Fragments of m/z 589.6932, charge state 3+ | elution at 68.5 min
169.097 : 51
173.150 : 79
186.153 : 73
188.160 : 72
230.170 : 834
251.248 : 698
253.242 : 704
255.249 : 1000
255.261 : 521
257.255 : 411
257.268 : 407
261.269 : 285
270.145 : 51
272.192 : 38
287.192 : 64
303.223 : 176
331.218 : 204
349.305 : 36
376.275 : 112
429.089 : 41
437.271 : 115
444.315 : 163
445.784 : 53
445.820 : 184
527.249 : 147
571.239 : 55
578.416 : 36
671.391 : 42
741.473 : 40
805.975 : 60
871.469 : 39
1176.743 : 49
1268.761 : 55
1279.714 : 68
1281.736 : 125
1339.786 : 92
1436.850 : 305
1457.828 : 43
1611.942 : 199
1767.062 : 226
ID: (+229.16)-TPATAAEYK(+229.16)K(+229.16) (0.90)
Chemical formula: C72[13C]12H138N15[15N]3O22; Mass error: +1.8 ppm; Matched intensity: 26%; Cleavages seen: 6 of 9; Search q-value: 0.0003; Order not shown by the fragments: T4-A5, A6-E7, Y8-K9
Ions assigned: 376.28 y1, 1268.76 y7, 1339.79 y8, 1436.85 y9, 331.22 b1, 671.39 b5, 871.47 b7, 303.22 a1, 1767.06 prec, 230.17 cleaved tag

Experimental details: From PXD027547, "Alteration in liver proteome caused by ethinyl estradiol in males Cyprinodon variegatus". Material from Cyprinodon variegatus was analysed. Sample details: run type: fraction series; material: liver; sex: male; TMT mix: 5 ethinyl estradiol 100 ng/L pools and 5 solvent control (DMSO) pools; time: 7 days exposure. Protease used: trypsin. Tandem mass spectra were obtained on LTQ Orbitrap Elite.